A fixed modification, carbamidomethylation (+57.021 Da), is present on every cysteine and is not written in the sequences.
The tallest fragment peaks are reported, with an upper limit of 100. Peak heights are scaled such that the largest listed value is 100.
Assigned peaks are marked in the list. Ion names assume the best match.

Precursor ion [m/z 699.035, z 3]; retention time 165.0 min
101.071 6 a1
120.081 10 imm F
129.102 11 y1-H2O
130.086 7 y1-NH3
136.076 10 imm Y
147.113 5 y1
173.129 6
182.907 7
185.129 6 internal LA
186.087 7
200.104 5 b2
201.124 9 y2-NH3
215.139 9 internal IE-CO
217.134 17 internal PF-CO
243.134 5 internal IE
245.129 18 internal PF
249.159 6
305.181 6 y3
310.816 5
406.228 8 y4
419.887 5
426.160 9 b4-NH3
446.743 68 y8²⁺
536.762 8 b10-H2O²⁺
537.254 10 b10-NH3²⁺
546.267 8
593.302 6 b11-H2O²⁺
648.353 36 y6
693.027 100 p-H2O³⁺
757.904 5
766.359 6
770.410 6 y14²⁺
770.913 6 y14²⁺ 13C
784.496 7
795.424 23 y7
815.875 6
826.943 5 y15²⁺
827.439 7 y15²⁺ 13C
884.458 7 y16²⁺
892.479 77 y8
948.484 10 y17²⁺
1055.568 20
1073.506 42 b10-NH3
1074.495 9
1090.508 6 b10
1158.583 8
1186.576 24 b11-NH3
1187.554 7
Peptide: QAQDLARSYGIPFIETSAK, 0.99
Calculated monoisotopic mass: 2094.0746 Da
Intensity explained: 84%
Cleavages seen: 11 of 18
Protein: GTPase KRas (KRAS, P01116)
Precursor neutral mass: 2094.083 Da

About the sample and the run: Sample from Homo sapiens. enzyme=trypsin. Precursor fragmentation: HCD.